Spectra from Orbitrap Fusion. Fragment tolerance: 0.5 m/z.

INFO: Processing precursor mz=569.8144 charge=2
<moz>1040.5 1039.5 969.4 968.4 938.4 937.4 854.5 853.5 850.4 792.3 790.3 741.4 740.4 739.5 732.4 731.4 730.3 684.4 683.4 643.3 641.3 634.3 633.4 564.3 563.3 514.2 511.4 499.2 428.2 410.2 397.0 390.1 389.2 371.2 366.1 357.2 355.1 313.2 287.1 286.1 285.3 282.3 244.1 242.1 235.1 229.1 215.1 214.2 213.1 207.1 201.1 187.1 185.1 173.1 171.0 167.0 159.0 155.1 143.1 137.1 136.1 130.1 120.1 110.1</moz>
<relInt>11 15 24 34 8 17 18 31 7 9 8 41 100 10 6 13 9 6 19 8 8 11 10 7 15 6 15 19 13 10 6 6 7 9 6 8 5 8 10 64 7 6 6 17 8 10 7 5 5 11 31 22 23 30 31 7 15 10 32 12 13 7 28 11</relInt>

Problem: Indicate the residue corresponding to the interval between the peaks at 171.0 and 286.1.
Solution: The peaks are 115.1 apart, matching aspartate (D) with residue mass 115.0.

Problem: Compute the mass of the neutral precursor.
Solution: Evaluating 2 × (m/z − 1.00728) gives 1137.614 Da.

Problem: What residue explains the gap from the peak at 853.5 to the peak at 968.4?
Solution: The distance between the peaks is 114.9, which fits the residue mass of aspartate (D), 115.0.

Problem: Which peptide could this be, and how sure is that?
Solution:
#1 VADIGLAAWGR[Label:13C(6)15N(4)] (0.99)

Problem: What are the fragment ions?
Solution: 185.1 is y1, 242.1 is y2, 428.2 is y3, 499.2 is y4, 683.4 is y6, 740.4 is y7, 853.5 is y8, 968.4 is y9, 1039.5 is y10, 171.0 is b2, 286.1 is b3, 167.0 is y1-H2O, 410.2 is y3-H2O, 143.1 is a2, 371.2 is a4, 159.0 is Imm-W, 684.4 is y6 isotope, 741.4 is y7 isotope, 854.5 is y8 isotope, 969.4 is y9 isotope, 1040.5 is y10 isotope